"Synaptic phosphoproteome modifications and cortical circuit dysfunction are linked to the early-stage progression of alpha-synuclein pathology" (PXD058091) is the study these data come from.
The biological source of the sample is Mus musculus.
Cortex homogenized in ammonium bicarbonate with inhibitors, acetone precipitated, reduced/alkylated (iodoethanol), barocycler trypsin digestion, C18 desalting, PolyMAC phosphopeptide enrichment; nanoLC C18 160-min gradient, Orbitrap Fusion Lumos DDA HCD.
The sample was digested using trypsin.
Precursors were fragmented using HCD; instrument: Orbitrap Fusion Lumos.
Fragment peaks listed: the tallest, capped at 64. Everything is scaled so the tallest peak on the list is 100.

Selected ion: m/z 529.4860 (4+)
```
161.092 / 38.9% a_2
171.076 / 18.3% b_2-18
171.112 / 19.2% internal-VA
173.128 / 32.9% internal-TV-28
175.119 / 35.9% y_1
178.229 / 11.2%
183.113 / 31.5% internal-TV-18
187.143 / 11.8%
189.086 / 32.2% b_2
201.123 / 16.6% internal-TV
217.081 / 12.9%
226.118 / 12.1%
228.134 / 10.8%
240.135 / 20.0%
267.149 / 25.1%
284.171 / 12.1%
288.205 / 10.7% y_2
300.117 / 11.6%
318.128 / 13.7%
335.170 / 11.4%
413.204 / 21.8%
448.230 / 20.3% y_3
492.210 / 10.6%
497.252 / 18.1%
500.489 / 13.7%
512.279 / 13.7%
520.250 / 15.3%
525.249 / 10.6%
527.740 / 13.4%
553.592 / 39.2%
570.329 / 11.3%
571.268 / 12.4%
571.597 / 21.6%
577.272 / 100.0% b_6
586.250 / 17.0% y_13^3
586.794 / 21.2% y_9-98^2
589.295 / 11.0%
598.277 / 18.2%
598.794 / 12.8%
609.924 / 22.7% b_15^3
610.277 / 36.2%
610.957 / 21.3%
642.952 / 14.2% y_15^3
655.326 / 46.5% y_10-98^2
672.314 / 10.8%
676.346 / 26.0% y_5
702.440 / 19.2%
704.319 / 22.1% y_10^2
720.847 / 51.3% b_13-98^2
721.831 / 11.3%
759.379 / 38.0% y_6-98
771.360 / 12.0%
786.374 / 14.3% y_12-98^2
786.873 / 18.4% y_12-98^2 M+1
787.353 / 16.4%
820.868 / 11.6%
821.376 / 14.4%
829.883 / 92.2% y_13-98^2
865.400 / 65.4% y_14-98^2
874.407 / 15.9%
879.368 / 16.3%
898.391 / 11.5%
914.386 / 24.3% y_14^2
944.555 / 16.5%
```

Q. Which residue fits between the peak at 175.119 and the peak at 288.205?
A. The interval measures 113.086 and matches leucine or isoleucine (L/I), residue mass 113.084.

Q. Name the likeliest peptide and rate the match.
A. STVASMMHRQET[Phospho]VEC[Carbamidomethyl]LR - high